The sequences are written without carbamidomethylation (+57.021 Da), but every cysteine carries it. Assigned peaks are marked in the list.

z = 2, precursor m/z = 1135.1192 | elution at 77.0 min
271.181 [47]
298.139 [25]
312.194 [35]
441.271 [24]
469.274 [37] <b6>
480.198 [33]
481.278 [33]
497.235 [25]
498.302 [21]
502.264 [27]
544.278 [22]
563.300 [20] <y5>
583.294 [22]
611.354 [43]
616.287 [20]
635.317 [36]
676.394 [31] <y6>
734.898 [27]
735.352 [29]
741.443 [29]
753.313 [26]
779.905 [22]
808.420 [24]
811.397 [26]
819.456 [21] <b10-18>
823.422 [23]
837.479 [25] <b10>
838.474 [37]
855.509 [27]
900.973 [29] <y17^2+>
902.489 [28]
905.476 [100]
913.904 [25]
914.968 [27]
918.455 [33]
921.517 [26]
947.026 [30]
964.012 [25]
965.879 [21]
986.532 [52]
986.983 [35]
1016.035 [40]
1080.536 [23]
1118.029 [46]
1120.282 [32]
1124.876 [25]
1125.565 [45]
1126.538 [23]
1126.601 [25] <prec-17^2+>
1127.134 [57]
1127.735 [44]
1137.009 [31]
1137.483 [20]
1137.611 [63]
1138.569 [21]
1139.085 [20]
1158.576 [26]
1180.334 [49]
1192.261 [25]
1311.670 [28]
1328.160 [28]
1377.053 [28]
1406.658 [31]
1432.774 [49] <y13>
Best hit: GLGAGIGPTIQIGEETVITVDTK
Estimated confidence: very weak, 35%
Runners-up: LMNRLLRTVSMLEYFINR (very weak, 20%)

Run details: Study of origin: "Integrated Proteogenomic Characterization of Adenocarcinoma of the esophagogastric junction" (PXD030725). The sample under study is from Homo sapiens. Sample conditions: material: esophagogastric junction tissue. The peptides result from digestion with trypsin. MS/MS acquired on autoflex.